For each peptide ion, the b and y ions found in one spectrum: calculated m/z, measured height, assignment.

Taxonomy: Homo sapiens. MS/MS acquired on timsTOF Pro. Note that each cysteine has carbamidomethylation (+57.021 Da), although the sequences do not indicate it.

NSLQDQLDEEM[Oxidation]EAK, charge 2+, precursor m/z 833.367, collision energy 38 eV
#1 315.166 / 67 <b3>
#2 443.225 / 62 <b4>
#3 494.228 / 96 <y4>
#4 558.252 / 57 <b5>
#5 623.271 / 51 <y5>
#6 686.310 / 96 <b6>
#7 752.313 / 92 <y6>
#8 799.394 / 45 <b7>
#9 867.340 / 81 <y7>
#10 914.421 / 55 <b8>
#11 980.424 / 100 <y8>
#12 1043.464 / 31 <b9>
#13 1108.483 / 15 <y9>
#14 1223.510 / 69 <y10>
#15 1351.568 / 48 <y11>
#16 1448.585 / 67 <b12>
#17 1464.652 / 57 <y12>

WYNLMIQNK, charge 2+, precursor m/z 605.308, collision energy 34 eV
#1 261.156 / 79 <y2>
#2 389.214 / 100 <y3>
#3 464.193 / 99 <b3>
#4 502.298 / 76 <y4>
#5 577.277 / 67 <b4>
#6 633.339 / 85 <y5>
#7 746.423 / 69 <y6>
#8 860.466 / 75 <y7>
#9 1023.529 / 49 <y8>

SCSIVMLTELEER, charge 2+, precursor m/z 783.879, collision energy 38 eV
#1 335.102 / 100 <b3>
#2 433.204 / 35 <y3>
#3 448.186 / 36 <b4>
#4 546.288 / 26 <y4>
#5 547.254 / 24 <b5>
#6 675.331 / 45 <y5>
#7 678.295 / 37 <b6>
#8 776.378 / 39 <y6>
#9 889.463 / 38 <y7>
#10 1020.503 / 24 <y8>
#11 1021.469 / 21 <b9>
#12 1119.571 / 31 <y9>
#13 1319.688 / 23 <y11>

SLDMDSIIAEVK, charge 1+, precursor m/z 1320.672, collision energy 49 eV
#1 246.181 / 28 <y2>
#2 559.345 / 35 <y5>
#3 649.250 / 60 <b6>
#4 759.461 / 52 <y7>
#5 946.455 / 100 <b9>